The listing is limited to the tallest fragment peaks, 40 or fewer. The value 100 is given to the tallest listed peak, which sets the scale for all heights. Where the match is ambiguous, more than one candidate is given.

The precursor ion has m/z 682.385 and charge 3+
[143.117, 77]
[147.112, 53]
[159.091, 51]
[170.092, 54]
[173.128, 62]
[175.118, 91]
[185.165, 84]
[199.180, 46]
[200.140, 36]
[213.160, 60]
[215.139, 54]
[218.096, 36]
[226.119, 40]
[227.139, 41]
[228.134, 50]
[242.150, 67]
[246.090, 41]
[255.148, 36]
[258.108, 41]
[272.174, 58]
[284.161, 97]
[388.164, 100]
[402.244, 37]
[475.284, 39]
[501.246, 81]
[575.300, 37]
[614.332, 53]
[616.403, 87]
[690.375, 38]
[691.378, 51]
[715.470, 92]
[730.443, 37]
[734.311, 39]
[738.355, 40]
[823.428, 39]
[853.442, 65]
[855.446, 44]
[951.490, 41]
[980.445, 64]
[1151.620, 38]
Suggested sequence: [Carbamidomethyl]-IGC[Carbamidomethyl]LLSGGLDSSLVAATLLK (prob. 40%)
Peak assignments: 147.112 = y1 +K, 616.403 = y6, 715.470 = y7 +V, 228.134 = b2 +[Carbamidomethyl]-IG, 388.164 = b3 +C[Carbamidomethyl], 501.246 = b4 +L, 614.332 = b5 +L, 143.117 = a1, 200.140 = a2, 242.150 = int VAA

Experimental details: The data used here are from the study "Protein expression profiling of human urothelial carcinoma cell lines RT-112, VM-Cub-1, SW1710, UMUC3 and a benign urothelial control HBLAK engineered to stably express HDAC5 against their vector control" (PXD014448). Organism: Homo sapiens. Experimental condition: strain: UM-UC-3; material: cultured cells; genotype: HDAC5 overexpression (lentiviral); health: urothelial carcinoma; medium: DMEM GlutaMAX with 10% fetal calf serum. Protein digestion was performed with trypsin. Recorded with HCD fragmentation (instrument: Q Exactive).